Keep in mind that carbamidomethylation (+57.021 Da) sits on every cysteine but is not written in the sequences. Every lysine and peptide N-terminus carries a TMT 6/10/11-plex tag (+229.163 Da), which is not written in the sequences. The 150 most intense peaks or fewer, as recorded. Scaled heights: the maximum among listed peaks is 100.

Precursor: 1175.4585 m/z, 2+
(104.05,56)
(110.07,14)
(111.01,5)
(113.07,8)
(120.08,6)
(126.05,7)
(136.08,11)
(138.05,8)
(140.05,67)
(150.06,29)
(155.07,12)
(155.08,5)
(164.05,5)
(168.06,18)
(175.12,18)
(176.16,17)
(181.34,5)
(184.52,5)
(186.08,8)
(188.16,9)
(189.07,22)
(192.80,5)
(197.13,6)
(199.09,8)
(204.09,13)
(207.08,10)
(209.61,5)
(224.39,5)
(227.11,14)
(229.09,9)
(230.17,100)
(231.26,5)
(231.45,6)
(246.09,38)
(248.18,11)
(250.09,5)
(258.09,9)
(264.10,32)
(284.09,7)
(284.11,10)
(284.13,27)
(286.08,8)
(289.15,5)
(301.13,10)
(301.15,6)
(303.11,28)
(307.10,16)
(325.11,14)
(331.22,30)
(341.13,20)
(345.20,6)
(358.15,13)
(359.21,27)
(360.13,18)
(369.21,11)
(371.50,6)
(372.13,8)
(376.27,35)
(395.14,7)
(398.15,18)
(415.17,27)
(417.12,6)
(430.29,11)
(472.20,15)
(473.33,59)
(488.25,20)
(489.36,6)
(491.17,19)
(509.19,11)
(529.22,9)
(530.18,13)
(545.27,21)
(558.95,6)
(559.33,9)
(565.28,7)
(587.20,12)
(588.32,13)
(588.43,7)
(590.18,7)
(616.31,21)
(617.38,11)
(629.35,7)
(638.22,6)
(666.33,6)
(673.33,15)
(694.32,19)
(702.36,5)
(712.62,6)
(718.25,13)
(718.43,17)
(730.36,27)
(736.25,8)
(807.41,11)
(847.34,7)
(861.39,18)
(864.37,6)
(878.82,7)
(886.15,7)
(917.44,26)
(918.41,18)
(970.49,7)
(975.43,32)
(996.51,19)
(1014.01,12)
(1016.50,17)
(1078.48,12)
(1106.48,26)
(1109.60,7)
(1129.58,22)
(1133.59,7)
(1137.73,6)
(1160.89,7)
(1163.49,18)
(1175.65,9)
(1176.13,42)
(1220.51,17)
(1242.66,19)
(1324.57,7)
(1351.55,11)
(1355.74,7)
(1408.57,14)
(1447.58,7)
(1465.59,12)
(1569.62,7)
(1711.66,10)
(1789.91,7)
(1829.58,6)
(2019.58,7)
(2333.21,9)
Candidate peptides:
1) EEGAGGMGGMGGMGGMGGMGGMGGM [0.99]
PTMs: only the fixed ones | Theoretical neutral mass: 2348.9011 Da | Precursor mass error: +0.6 ppm | Matched intensity: 37% | Backbone bonds with an ion: 20 of 24 | Species: Nematostella vectensis | Peptide ends: one end was not made by the enzyme | Order not shown by the fragments: M16-M19
Peak annotations:
mz,ion
104.05,imm(M)
150.06,y1
189.07,y2-H2O
207.08,y2
230.17,cleaved tag
246.09,y3-H2O
264.10,y3
303.11,int. GGMG
331.22,a1
359.21,b1
395.14,y4
488.25,b2
509.19,y6
545.27,b3
588.32,a4
616.31,b4
673.33,b5
702.36,a6
730.36,b6
861.39,b7
918.41,b8
975.43,b9
1078.48,a10
1106.48,b10
1163.49,b11
1220.51,b12
1351.55,b13
1408.57,b14
1447.58,b15-H2O
1465.59,b15

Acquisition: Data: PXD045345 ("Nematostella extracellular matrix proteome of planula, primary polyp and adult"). The sample was prepared from Nematostella vectensis. Sample conditions: material: decellularized mesoglea (extracellular matrix). Digested with trypsin. Note that the instrument was Q Exactive.